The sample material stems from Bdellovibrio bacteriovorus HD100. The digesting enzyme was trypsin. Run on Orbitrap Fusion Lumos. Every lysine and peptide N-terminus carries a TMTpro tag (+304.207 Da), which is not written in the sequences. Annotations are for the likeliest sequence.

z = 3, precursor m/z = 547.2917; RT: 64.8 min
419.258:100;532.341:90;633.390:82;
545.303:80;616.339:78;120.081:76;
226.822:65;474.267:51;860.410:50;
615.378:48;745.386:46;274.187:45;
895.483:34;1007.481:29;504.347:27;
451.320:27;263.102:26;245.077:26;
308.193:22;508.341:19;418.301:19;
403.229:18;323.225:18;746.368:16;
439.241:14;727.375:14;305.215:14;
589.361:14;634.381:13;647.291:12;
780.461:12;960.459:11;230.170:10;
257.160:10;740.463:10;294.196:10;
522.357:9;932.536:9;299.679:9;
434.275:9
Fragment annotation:
  419.258 b(1)+
  532.341 b(2)+
  633.390 b(3)+
  545.303 y(5)+
  616.339 y(6)+
  120.081 immonium F
  474.267 y(4)+
  860.410 y(8)+
  615.378 b(3)-H2O+
  745.386 y(7)+
  274.187 y(2)+
  895.483 b(5)+
  1007.481 y(9)+
  504.347 a(2)+
  263.102 FD internal
  245.077 DE internal
  403.229 y(3)+
  727.375 y(7)-H2O+
  305.215 tag ion
  780.461 b(4)+
  257.160 y(2)-NH3+
Ranked matches:
1. NLTFDEAAAEVR (0.99)
Modified residues: only the fixed ones | Chemical formula: C65[13C]7H115N17[15N]2O24 | Calculated mass: 1638.8538 Da | Precursor error: -0.3 ppm | Share of listed intensity explained: 75% | Bond coverage: 10 of 11 | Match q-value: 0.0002 | Residues whose order the peaks leave open: V11-R12